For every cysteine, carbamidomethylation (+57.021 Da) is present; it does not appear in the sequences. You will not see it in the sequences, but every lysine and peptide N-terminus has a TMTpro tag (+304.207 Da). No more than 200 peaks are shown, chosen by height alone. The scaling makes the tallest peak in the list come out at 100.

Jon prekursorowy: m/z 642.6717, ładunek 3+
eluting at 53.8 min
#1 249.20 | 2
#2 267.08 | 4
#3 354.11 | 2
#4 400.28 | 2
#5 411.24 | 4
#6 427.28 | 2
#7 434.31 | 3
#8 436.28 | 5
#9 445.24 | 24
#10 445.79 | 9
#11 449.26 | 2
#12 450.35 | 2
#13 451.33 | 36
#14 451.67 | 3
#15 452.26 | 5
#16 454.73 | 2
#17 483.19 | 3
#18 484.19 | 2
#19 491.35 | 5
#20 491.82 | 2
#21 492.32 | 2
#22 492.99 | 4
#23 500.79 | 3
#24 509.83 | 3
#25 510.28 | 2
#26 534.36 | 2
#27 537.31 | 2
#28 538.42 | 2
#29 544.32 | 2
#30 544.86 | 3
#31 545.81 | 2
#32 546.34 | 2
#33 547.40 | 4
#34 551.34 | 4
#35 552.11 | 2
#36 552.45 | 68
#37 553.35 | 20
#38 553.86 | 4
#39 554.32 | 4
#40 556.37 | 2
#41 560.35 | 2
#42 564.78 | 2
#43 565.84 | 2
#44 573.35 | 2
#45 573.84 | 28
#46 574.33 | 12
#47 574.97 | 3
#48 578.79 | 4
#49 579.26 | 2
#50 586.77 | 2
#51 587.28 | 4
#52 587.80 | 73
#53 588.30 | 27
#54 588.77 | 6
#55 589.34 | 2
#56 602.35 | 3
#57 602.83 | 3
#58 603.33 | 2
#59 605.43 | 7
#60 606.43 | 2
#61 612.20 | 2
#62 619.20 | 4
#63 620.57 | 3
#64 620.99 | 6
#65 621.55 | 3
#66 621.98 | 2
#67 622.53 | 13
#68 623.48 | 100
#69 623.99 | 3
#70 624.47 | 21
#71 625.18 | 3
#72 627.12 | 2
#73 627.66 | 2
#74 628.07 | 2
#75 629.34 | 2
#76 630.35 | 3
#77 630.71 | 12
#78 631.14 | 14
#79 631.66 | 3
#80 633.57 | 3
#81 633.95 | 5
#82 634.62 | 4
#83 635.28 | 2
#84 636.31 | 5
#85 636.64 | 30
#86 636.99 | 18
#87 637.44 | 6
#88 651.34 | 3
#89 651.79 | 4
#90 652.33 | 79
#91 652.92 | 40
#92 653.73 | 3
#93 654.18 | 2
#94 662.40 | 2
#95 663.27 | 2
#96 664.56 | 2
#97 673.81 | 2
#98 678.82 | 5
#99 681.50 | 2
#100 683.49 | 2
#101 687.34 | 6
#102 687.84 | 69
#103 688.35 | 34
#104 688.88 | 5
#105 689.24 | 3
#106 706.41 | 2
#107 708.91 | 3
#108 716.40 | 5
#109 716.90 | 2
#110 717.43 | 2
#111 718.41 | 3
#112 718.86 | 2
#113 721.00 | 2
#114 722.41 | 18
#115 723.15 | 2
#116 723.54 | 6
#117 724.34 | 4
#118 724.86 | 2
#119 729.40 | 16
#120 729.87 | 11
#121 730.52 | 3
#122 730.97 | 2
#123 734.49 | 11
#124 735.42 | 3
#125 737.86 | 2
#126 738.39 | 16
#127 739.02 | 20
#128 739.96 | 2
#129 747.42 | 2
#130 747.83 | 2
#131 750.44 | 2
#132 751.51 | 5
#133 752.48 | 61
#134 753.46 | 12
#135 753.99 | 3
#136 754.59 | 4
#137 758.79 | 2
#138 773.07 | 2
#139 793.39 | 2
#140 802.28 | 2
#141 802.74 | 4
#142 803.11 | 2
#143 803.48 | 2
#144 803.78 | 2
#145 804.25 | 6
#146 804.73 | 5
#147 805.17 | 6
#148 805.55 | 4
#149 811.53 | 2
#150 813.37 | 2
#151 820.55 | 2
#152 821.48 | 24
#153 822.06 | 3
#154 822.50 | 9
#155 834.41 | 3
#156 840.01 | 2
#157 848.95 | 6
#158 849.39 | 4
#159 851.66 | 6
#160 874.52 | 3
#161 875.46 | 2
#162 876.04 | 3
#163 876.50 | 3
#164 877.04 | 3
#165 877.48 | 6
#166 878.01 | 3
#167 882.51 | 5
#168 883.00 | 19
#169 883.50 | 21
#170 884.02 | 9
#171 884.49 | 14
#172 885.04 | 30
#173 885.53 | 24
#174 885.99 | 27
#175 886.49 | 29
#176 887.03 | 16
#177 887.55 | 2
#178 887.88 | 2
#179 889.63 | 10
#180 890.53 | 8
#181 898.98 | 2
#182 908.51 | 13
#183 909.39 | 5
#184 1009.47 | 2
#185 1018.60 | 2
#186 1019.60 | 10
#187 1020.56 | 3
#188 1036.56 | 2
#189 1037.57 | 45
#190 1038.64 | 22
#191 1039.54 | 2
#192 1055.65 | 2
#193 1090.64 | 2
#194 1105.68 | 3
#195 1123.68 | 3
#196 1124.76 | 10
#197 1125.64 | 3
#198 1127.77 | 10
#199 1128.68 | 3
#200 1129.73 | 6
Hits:
1. WCAVSEHEATK, 0.99
Formula: C72[13C]14H134N18[15N]4O25S; Intensity explained: 44%; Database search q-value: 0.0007; Stretches of unproven order: none
Annotation:
451.33 → y1
552.45 → y2
623.48 → y3
752.48 → y4
889.63 → y5
445.24 → y5^2+
1105.68 → y7
491.35 → b1
651.34 → b2
722.41 → b3
821.48 → b4
908.51 → b5
1037.57 → b6
587.80 → b7^2+
652.33 → b8^2+
687.84 → b9^2+
738.39 → b10^2+
734.49 → y4-H2O
729.40 → b10-H2O^2+
636.64 → p-H2O^3+
735.42 → y4-H2O isotope
753.46 → y4 isotope
909.39 → b5 isotope
1038.64 → b6 isotope

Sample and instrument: The sample analysed here came from Macaca mulatta. Sample details: run type: fraction series; material: seminal fluid; mixed conditions: pre-THC, moderate THC, heavy THC and post-discontinuation samples plus pooled reference. Digestion: trypsin. Spectra were acquired on Orbitrap Fusion. Expect fragment mass errors of up to 0.5 m/z.